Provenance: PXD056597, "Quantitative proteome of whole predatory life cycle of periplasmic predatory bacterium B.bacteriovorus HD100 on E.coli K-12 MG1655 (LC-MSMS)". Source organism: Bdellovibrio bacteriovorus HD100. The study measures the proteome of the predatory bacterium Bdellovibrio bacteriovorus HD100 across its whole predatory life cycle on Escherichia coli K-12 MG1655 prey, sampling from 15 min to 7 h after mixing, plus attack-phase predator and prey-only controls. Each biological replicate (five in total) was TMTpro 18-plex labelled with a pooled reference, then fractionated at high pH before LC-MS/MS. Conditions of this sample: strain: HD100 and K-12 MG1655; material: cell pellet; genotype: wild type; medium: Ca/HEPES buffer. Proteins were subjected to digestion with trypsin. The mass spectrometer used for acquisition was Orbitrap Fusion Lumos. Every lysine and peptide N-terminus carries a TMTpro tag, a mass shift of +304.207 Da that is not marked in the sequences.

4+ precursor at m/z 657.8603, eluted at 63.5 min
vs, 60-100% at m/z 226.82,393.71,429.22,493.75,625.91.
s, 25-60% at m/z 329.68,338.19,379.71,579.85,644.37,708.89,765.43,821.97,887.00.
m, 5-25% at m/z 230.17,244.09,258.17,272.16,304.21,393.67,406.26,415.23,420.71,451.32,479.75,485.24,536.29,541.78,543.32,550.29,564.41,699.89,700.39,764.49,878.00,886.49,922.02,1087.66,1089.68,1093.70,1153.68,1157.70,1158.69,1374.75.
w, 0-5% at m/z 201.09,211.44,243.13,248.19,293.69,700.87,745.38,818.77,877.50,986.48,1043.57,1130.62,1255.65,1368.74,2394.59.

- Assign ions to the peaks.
  internal-AE at 201.09, internal-EL at 243.13, internal-DQ at 244.09, b2++ at 272.16, y2++ at 304.21, b3++ at 329.68, b4++ at 393.71, b1 at 406.26, b5-NH3++ at 420.71, b5++ at 429.22, b6-NH3++ at 485.24, b6++ at 493.75, b7-NH3++ at 541.78, b2 at 543.32, b7++ at 550.29, y7++ at 579.85, y8++ at 644.37, y9-H2O++ at 699.89, y9-H2O++ M+1 at 700.39, y9++ at 708.89, y10++ at 765.43, b16+++ at 818.77, y11++ at 821.97, y12-H2O++ at 877.50, y12-H2O++ M+1 at 878.00, y12++ at 886.49, y12++ M+1 at 887.00, y13++ at 922.02, b6 at 986.48, y6 at 1087.66, y7 at 1158.69

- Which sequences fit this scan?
  #1 THDQAELIEEATHLEKR, probability 0.99